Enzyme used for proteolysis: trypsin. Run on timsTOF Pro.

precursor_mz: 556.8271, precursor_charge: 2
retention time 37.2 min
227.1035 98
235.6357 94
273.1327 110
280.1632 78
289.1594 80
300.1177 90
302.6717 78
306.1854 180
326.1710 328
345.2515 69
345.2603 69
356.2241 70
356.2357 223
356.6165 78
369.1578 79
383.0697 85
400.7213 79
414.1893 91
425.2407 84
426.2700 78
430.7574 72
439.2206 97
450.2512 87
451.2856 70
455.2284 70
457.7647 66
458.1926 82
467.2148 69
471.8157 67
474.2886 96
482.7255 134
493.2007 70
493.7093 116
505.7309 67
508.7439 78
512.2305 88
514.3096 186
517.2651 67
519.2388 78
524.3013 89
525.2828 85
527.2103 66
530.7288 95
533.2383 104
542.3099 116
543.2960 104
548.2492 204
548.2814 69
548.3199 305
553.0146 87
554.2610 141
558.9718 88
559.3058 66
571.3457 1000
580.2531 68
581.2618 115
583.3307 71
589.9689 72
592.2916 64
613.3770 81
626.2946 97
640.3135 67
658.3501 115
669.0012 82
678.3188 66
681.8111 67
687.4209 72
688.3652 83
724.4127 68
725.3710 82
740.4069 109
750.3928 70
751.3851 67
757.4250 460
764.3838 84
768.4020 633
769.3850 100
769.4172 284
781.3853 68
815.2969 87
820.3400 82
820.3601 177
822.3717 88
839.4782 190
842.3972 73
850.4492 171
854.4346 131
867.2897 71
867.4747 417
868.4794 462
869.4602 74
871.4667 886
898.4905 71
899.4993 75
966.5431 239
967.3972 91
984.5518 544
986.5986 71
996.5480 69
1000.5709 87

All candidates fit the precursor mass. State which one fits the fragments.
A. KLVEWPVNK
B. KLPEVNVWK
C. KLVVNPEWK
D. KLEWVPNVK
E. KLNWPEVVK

E, i.e. KLNWPEVVK.

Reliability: 99%
Marked peaks:
571.3457 y5
871.4667 y7
768.4020 b6
984.5518 y8
868.4794 b7 iso1
757.4250 y6
867.4747 b7
326.1710 internal PEV
548.3199 precursor-NH3^2
966.5431 b8
839.4782 a7
850.4492 b7-NH3
854.4346 y7-NH3
542.3099 b4
740.4069 a6
227.1035 internal PE
474.2886 y4
524.3013 b4-H2O
525.2828 b4-NH3
425.2407 internal PEVV
750.3928 b6-H2O
345.2515 y3
751.3851 b6-NH3